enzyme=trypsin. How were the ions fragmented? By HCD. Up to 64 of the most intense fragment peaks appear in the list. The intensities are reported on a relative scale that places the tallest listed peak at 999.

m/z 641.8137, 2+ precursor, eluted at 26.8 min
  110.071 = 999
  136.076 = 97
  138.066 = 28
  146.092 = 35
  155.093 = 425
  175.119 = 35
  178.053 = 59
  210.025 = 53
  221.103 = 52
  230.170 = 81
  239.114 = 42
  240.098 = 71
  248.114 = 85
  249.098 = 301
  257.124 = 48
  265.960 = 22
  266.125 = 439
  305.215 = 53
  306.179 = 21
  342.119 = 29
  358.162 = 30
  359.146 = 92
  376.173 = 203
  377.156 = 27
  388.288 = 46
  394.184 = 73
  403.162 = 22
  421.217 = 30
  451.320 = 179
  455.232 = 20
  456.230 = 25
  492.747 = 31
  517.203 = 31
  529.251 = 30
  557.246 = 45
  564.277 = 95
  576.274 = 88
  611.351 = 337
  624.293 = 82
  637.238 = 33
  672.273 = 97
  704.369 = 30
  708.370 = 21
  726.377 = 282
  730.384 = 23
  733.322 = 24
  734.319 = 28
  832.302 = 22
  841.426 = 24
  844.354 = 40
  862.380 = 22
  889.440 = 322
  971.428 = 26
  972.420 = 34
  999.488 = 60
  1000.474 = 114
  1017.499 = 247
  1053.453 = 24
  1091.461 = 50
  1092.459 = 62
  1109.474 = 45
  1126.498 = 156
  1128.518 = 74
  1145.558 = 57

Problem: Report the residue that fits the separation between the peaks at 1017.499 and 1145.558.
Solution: The gap amounts to 128.059; the matching residue is glutamine (Q) at residue mass 128.059.

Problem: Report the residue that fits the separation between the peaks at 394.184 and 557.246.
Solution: Taking the difference yields 163.062, in agreement with tyrosine (Y), residue mass 163.063.

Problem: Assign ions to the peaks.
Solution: y1 451.32 | y2 611.35 | y3 726.38 | y4 889.44 | y5 1017.50 | y6 1145.56 | b2 266.13 | b3 394.18 | b4 557.25 | b5 672.27 | b6 832.30 | y3-H2O 708.37 | y5-H2O 999.49 | y5-NH3 1000.47 | y6-H2O++ 564.28 | b2-H2O 248.11 | b2-NH3 249.10 | b3-H2O 376.17 | b3-NH3 377.16 | a4 529.25 | int QQ 257.12 | imm(H) 110.07 | imm(Y) 136.08 | cleaved tag 305.22

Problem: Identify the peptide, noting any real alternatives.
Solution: HQQYDC[Carbamidomethyl]K[TMTpro] (high)

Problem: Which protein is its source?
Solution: Active breakpoint cluster region-related protein (Abr, Q5SSL4, Mus musculus), residues 341 to 347.